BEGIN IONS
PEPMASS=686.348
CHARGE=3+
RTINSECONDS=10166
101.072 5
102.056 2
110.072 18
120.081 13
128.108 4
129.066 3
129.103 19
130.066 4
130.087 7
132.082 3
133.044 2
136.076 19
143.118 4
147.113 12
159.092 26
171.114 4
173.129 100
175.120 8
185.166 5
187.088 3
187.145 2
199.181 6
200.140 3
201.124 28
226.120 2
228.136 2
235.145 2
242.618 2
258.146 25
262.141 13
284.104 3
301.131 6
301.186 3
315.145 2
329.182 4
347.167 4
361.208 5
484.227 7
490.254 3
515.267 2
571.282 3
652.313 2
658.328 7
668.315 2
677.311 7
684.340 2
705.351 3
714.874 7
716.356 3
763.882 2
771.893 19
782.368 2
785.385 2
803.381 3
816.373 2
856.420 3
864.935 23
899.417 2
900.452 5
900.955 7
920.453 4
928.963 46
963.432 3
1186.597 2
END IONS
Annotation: y1 +K = 147.11 | y2 +D = 262.14 | y3 +V = 361.21 | y4 +E = 490.25 | y6 +PE = 716.36 | y7 +S = 803.38 | y11++ = 658.33 | y12++ +L = 714.87 | y13++ +N = 771.89 | y14++ +W = 864.94 | y15++ +A = 900.45 | y16++ +G = 928.96 | b2 +SL = 201.12 | b3 +G = 258.15 | b4 +A = 329.18 | b5 +W = 515.27 | y1-H2O = 129.10 | y1-NH3 = 130.09 | y14-NH3++ = 856.42 | y16-NH3++ = 920.45 | a2 = 173.13 | a4 = 301.19 | int GA-CO = 101.07 | int GA = 129.07 | int LG-CO = 143.12 | int LG = 171.11 | int NL-CO = 200.14 | int NL = 228.14 | int WN = 301.13 | int GAW = 315.15 | Imm-E = 102.06 | Imm-W = 159.09 | y15++ isotope = 900.96
Best match: SLGAWNLENLRSPEEVDK, very strong
Mods: none; Matched intensity: 74%; Cleavages seen: 12 of 17; Protein's organism: Homo sapiens; Precursor neutral mass: 2056.022 Da

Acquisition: Biological source: Homo sapiens. Recorded for this sample: material: cells; extract: HLA class I bound peptides (immunoprecipitation); fraction: SCX fraction 3. How were the ions fragmented? By HCD.